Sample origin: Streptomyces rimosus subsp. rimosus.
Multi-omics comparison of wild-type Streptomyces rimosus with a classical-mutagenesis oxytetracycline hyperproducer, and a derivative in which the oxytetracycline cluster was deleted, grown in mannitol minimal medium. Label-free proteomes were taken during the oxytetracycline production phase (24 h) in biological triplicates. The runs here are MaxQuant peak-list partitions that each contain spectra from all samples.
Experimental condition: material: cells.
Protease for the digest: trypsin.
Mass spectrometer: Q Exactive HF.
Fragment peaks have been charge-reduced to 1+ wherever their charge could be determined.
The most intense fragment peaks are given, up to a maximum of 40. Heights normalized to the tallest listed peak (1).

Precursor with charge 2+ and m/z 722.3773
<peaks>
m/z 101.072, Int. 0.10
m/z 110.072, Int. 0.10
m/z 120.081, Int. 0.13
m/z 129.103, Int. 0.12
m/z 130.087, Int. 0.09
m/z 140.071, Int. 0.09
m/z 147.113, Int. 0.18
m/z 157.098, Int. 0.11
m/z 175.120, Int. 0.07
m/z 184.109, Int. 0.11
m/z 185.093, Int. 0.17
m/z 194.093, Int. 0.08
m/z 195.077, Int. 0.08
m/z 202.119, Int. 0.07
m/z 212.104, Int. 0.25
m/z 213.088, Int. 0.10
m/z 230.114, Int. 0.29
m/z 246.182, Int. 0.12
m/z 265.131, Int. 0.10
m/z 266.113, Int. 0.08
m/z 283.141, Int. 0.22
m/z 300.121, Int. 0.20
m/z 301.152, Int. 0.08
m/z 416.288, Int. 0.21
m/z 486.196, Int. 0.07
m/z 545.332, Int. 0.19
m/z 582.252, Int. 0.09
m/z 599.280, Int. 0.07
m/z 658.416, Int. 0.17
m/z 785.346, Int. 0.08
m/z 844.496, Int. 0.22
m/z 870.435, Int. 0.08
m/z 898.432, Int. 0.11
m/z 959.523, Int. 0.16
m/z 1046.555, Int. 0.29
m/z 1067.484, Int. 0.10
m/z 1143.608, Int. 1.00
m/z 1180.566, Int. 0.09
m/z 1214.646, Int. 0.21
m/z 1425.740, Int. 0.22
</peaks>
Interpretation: QTAPSDWLEGLVK (99%)
Modifications: none
Calculated monoisotopic mass: 1442.7405 Da
Backbone bonds with an ion: 10 of 12
From protein: Ferritin-like domain-containing protein (SRIMR7_13695, A0ABY3Z0C8)
Location: 114-126
Stretches of unproven order: Q1-T2, G10-L11
Fragment ions:
<peaks>
m/z 101.072, Int. 0.10 "a1"
m/z 110.072, Int. 0.10 "?"
m/z 120.081, Int. 0.13 "?"
m/z 129.103, Int. 0.12 "y1-H2O"
m/z 130.087, Int. 0.09 "y1-NH3"
m/z 140.071, Int. 0.09 "?"
m/z 147.113, Int. 0.18 "y1"
m/z 157.098, Int. 0.11 "int. PS-CO"
m/z 175.120, Int. 0.07 "?"
m/z 184.109, Int. 0.11 "?"
m/z 185.093, Int. 0.17 "int. PS"
m/z 194.093, Int. 0.08 "?"
m/z 195.077, Int. 0.08 "?"
m/z 202.119, Int. 0.07 "a2"
m/z 212.104, Int. 0.25 "b2-H2O"
m/z 213.088, Int. 0.10 "b2-NH3"
m/z 230.114, Int. 0.29 "b2"
m/z 246.182, Int. 0.12 "y2"
m/z 265.131, Int. 0.10 "?"
m/z 266.113, Int. 0.08 "?"
m/z 283.141, Int. 0.22 "b3-H2O"
m/z 300.121, Int. 0.20 "int. PSD"
m/z 301.152, Int. 0.08 "b3"
m/z 416.288, Int. 0.21 "y4"
m/z 486.196, Int. 0.07 "?"
m/z 545.332, Int. 0.19 "y5"
m/z 582.252, Int. 0.09 "b6-H2O"
m/z 599.280, Int. 0.07 "int. PSDWL"
m/z 658.416, Int. 0.17 "y6"
m/z 785.346, Int. 0.08 "?"
m/z 844.496, Int. 0.22 "y7"
m/z 870.435, Int. 0.08 "?"
m/z 898.432, Int. 0.11 "?"
m/z 959.523, Int. 0.16 "y8"
m/z 1046.555, Int. 0.29 "y9"
m/z 1067.484, Int. 0.10 "b10-H2O"
m/z 1143.608, Int. 1.00 "y10"
m/z 1180.566, Int. 0.09 "b11-H2O"
m/z 1214.646, Int. 0.21 "y11"
m/z 1425.740, Int. 0.22 "?"
</peaks>